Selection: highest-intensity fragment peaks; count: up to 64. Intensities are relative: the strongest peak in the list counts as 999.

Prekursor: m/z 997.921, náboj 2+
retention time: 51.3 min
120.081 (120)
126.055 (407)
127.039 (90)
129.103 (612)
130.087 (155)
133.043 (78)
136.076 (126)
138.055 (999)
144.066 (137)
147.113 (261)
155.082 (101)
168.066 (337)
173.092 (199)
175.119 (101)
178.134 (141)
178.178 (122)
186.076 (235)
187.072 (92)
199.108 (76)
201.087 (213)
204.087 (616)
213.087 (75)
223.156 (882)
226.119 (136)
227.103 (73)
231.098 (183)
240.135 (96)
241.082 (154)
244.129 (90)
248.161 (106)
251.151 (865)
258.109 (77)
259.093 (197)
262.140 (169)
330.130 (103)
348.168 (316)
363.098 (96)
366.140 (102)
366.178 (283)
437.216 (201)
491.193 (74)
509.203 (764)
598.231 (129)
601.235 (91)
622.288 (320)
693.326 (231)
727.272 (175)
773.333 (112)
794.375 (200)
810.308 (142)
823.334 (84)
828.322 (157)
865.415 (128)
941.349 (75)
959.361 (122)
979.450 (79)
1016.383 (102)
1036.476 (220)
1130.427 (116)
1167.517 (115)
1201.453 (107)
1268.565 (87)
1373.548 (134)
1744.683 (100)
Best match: no reliable match

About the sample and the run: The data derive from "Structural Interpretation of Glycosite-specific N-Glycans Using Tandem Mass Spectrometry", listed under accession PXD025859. Sample conditions: organism: Mus musculus; material: brain; treatment: sialidase. Protease for the digest: trypsin. Spectra were recorded on Orbitrap Fusion Lumos using HCD fragmentation.